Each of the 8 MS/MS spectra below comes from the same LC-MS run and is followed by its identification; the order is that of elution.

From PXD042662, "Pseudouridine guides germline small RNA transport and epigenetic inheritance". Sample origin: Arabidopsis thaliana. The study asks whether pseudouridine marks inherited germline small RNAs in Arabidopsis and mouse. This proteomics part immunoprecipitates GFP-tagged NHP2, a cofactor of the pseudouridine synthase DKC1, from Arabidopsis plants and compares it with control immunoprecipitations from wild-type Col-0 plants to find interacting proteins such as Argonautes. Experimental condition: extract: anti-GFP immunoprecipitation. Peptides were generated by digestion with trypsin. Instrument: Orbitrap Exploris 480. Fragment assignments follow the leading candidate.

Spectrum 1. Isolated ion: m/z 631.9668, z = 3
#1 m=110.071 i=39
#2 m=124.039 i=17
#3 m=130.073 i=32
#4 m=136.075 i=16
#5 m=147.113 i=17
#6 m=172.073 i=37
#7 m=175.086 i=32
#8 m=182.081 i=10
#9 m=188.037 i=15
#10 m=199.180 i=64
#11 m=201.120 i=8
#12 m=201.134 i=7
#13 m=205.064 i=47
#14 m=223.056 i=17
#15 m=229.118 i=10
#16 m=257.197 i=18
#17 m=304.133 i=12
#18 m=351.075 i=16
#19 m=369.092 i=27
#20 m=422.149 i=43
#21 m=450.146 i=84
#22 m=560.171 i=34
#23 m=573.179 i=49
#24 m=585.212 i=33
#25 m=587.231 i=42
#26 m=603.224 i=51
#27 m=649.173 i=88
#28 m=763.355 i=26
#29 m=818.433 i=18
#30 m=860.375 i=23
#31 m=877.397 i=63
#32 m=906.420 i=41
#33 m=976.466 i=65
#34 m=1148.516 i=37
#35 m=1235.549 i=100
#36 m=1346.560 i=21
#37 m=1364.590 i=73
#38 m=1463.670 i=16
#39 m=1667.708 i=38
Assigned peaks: a2 at 199.180 | internal GM(ox)V at 304.133 | y6 at 763.355 | y7 at 877.397 | y8 at 976.466 | y10 at 1148.516 | y11 at 1235.549 | y12 at 1364.590 | y13 at 1463.670 | y15 at 1667.708
Best match: ILGM(ox)VESGDVNEDESKR - 99%
Precursor mass error: -0.0 ppm
Neutral mass: 1892.879 Da

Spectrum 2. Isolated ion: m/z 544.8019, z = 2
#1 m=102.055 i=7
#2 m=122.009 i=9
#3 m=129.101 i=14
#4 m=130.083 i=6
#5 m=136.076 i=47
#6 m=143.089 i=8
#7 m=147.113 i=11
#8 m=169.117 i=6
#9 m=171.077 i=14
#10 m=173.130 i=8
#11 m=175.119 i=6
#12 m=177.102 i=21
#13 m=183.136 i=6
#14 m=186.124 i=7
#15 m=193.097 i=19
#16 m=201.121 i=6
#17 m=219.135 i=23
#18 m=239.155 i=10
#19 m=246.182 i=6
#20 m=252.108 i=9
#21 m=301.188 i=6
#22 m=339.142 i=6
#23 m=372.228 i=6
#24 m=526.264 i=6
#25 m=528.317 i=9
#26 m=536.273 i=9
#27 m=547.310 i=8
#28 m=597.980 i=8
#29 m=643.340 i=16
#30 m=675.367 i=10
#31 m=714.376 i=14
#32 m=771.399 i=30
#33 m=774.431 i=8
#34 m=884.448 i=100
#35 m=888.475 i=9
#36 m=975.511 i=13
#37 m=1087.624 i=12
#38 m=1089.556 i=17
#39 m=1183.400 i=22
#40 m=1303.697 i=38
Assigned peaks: immonium E at 102.055 | y1-H2O at 129.101 | y1 at 147.113 | a2 at 173.130 | b2 at 201.121 | y5 at 547.310 | y6 at 675.367 | y7 at 774.431 | y8 at 888.475 | y9 at 975.511
Best match: LSNVQSALEK - 90%
Precursor mass error: +1.8 ppm
Neutral mass: 1087.589 Da

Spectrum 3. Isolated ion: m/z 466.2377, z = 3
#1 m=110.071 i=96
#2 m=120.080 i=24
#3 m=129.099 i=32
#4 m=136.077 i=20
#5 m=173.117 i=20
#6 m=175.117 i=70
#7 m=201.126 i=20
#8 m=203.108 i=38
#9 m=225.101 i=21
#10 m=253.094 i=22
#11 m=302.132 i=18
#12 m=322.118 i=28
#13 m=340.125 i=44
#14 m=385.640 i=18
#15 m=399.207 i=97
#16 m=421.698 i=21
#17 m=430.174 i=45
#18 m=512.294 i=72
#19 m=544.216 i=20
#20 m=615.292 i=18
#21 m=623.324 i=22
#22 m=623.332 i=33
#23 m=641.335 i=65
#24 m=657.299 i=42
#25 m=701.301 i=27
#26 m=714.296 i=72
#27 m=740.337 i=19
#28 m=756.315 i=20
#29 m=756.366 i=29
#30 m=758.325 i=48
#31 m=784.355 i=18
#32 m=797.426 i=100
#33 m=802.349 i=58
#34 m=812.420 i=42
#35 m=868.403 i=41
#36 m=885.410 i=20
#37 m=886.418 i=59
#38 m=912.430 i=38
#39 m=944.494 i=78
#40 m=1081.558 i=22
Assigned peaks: immonium H at 110.071 | immonium F at 120.080 | y1 at 175.117 | b2 at 201.126 | internal DH at 253.094 | internal SDH at 340.125 | y3 at 399.207 | y4 at 512.294 | y5-H2O at 623.324 | y5 at 641.335 | b6 at 657.299 | b7 at 756.366 | y7 at 797.426 | b8 at 885.410 | y8 at 944.494 | y9 at 1081.558
Best match: LSDHFGVELSHR - 99%
Precursor mass error: +1.3 ppm
Neutral mass: 1395.691 Da

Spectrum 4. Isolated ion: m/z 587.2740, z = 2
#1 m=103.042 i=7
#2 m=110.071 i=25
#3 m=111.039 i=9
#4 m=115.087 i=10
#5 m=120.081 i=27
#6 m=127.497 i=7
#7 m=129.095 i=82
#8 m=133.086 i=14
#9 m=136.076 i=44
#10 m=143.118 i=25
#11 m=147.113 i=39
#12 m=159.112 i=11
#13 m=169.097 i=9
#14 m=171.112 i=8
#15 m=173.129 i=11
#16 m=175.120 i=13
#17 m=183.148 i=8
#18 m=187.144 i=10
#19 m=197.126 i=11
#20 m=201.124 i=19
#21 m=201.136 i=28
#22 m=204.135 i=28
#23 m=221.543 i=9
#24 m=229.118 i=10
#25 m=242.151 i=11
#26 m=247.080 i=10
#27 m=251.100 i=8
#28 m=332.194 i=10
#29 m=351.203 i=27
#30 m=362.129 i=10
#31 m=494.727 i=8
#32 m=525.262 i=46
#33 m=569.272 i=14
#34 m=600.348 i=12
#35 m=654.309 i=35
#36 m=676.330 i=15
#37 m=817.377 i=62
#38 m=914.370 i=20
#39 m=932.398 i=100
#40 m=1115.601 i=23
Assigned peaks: immonium F at 120.081 | immonium Y at 136.076 | internal GL-CO at 143.118 | y1 at 147.113 | internal GL at 171.112 | internal LD-CO at 201.124 | y2 at 204.135 | internal LD at 229.118 | b3 at 242.151 | y3 at 351.203 | y5 at 525.262 | y6 at 654.309 | y7 at 817.377 | y8 at 932.398
Best match: AGLDYESSFGK - 99%
Precursor mass error: -1.3 ppm
Neutral mass: 1172.533 Da

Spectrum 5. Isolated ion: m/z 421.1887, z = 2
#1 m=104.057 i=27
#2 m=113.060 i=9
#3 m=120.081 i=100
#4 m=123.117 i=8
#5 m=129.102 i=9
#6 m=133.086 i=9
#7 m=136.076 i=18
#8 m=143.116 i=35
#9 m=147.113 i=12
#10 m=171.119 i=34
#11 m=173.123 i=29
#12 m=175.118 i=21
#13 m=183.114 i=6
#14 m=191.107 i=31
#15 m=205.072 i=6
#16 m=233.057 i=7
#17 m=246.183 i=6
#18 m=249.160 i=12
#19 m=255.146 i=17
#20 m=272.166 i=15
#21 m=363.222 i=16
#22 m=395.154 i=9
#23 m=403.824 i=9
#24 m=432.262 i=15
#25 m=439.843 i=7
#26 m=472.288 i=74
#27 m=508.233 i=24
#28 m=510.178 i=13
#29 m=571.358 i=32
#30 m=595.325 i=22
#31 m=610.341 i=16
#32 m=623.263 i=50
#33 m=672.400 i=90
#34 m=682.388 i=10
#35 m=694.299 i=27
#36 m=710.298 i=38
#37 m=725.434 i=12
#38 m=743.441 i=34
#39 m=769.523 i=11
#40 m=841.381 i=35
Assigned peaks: immonium F at 120.081 | y1 at 175.118 | y4 at 508.233 | y5 at 623.263 | y6 at 694.299
Best match: FADAC(mmts)LR - 98%
Precursor mass error: +0.7 ppm
Neutral mass: 840.363 Da
Probably co-isolated: VATVSLPR/2 at m/z 421.76, with y4 at 472.288 | y5 at 571.358 | y6 at 672.400 | y7 at 743.441

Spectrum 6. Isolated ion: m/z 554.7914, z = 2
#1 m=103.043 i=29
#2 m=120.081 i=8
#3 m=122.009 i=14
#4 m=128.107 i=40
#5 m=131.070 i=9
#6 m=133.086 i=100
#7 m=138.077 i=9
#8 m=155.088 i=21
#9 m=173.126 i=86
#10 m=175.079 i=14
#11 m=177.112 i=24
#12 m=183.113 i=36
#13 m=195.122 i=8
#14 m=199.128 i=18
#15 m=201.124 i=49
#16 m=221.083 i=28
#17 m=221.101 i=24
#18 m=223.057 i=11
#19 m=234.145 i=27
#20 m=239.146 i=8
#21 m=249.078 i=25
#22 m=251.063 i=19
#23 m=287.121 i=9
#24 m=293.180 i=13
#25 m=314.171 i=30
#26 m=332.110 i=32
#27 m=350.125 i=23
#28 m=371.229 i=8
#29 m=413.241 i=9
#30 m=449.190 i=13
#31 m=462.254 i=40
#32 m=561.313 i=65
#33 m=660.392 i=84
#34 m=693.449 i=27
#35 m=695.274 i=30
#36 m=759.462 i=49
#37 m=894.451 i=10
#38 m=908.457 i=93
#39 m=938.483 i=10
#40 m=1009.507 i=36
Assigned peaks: a2 at 173.126 | b2-H2O at 183.113 | b2 at 201.124 | y2 at 234.145 | internal VVD at 314.171 | b3-H2O at 332.110 | y7-H2O++ at 371.229 | internal VVVD at 413.241 | b4 at 449.190 | y4 at 462.254 | y6 at 660.392 | y7 at 759.462 | y8 at 908.457 | y9 at 1009.507
Best match: VTC(mmts)VVVDISK - 99%
Precursor mass error: +1.3 ppm
Neutral mass: 1107.568 Da

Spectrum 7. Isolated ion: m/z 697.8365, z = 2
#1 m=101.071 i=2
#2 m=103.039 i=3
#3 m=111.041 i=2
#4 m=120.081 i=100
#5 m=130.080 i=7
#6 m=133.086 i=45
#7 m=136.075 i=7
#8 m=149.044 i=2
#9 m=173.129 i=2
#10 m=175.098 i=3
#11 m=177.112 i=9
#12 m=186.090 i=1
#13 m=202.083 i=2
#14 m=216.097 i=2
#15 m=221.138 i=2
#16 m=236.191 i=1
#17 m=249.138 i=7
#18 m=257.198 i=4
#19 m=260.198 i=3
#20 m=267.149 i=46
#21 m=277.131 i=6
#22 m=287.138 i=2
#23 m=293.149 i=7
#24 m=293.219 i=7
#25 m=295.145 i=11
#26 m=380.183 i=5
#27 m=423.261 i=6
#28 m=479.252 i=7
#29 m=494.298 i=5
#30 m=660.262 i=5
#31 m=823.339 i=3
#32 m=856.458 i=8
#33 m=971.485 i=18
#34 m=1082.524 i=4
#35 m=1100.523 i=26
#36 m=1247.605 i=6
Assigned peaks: immonium F at 120.081 | immonium Y at 136.075 | internal NA at 186.090 | internal TN at 216.097 | y2 at 260.198 | a2 at 267.149 | b2-H2O at 277.131 | internal TNA at 287.138 | b2 at 295.145 | y3 at 423.261 | y4 at 494.298 | y7 at 856.458 | y8 at 971.485 | y9-H2O at 1082.524 | y9 at 1100.523 | y10 at 1247.605
Best match: FFEDFTNAYIK - 99%
Precursor mass error: +2.2 ppm
Neutral mass: 1393.658 Da

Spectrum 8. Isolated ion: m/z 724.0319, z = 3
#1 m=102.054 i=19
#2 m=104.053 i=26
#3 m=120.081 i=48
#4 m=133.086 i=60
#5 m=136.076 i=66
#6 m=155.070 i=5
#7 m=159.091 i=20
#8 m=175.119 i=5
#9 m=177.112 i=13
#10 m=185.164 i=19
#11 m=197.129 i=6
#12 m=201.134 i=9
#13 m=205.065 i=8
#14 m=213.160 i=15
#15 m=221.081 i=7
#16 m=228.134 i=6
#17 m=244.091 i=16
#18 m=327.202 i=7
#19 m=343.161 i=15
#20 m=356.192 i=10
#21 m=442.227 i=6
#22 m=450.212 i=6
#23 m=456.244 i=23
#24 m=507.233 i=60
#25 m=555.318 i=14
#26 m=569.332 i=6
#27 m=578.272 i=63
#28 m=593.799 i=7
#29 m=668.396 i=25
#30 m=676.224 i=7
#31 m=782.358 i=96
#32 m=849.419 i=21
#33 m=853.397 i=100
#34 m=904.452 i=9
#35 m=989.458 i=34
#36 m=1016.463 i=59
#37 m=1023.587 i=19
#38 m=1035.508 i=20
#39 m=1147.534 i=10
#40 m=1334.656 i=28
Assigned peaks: immonium E at 102.054 | immonium M at 104.053 | immonium F at 120.081 | immonium Y at 136.076 | y1 at 175.119 | a2 at 185.164 | b2 at 213.160 | internal LN at 228.134 | internal NE at 244.091 | b3 at 327.202 | internal NEV at 343.161 | internal LQN at 356.192 | y4 at 450.212 | b4 at 456.244 | y5 at 507.233 | b5 at 555.318 | y6 at 578.272 | b6 at 668.396 | y8 at 782.358 | y9 at 853.397 | y10 at 1016.463 | b9 at 1023.587
Best match: VLNEVLLQNMYAGFAGSMGR - 99%
Precursor mass error: +1.3 ppm
Neutral mass: 2169.074 Da